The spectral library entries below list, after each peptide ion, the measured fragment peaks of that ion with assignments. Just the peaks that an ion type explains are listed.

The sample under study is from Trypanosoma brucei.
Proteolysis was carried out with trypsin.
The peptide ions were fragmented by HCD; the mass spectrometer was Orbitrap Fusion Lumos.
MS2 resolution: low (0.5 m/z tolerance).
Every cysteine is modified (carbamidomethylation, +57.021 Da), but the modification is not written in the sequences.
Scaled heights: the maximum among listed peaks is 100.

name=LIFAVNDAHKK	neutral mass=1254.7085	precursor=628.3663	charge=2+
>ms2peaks
120.2 (28.0) [immonium F]; 147.2 (17.5) [y1+]; 199.3 (100.0) [a2+]; 227.3 (44.0) [b2+]; 275.2 (10.1) [y2+]; 374.3 (16.1) [b3+];
406.4 (10.0) [y7++]; 412.4 (17.1) [y3+]; 483.4 (18.5) [y4+]; 515.5 (26.4) [y9++]; 598.4 (13.0) [y5+]; 712.4 (27.0) [y6+];
713.4 (9.5) [y6+ isotope]; 755.4 (10.2) [b7-H2O+]; 811.5 (33.5) [y7+]; 812.5 (12.9) [y7+ isotope]; 882.6 (35.9) [y8+]; 1029.6 (62.2) [y9+];
1030.6 (33.0) [y9+ isotope]
Match probability: 0.99